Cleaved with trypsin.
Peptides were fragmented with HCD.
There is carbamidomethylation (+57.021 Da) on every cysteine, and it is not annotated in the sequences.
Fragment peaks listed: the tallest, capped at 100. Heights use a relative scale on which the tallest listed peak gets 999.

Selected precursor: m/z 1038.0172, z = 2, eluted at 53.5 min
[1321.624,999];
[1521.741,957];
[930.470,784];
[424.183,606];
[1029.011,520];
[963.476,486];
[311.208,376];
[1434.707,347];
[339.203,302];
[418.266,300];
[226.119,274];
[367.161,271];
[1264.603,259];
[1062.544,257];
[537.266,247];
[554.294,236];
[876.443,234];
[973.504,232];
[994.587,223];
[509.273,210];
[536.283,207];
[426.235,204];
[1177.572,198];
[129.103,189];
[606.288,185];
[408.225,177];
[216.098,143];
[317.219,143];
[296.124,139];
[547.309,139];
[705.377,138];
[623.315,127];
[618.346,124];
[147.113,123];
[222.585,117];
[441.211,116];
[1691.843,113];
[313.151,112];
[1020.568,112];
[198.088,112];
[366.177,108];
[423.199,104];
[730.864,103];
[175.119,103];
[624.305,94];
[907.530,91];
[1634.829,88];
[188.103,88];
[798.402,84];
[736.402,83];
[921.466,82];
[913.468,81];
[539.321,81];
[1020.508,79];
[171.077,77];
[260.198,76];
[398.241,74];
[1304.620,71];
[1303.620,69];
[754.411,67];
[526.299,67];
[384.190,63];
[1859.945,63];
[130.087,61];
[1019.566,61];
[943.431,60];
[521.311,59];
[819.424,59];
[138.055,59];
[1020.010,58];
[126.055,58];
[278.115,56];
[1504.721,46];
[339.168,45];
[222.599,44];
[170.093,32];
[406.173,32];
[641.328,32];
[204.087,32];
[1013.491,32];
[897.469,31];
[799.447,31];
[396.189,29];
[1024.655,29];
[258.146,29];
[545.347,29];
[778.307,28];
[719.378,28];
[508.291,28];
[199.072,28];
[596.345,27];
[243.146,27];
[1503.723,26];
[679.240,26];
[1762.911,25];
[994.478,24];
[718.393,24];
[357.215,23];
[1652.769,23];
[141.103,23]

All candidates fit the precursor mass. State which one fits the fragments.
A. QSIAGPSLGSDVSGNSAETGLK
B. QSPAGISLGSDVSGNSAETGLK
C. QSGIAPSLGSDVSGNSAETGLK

QSPAGISLGSDVSGNSAETGLK (B). Ion types: b and y; matched: 23 for A, 28 for B and 23 for C.

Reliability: 99%
Matched peaks:
y14 1321.624
y16 1521.741
y20^2+ 930.470
b5-17 424.183
precursor-18^2+ 1029.011
y10 963.476
y15 1434.707
internal-PAGI 339.203
y4 418.266
internal-PAG 226.119
b4-17 367.161
y13 1264.603
y11 1062.544
b6-17 537.266
b6 554.294
y9 876.443
b6-18 536.283
internal-PAGIS 426.235
y12 1177.572
y1-18 129.103
b2 216.098
y3 317.219
b3-17 296.124
y5 547.309
y7 705.377
b7-18 623.315
y6 618.346
y1 147.113
b5 441.211
y18 1691.843
b3 313.151
b2-18 198.088
b4-18 366.177
b5-18 423.199
b7-17 624.305
y17 1634.829
a2 188.103
b8-18 736.402
y20-18^2+ 921.466
internal-PAGISL 539.321
y2 260.198
y14-18 M+1 1304.620
y14-18 1303.620
b8 754.411
a6 526.299
b4 384.190
y20 1859.945
y1-17 130.087
y8 819.424
y16-17 1504.721
b7 641.328
b11 1013.491
internal-GIS 258.146
b2-17 199.072
y16-18 1503.723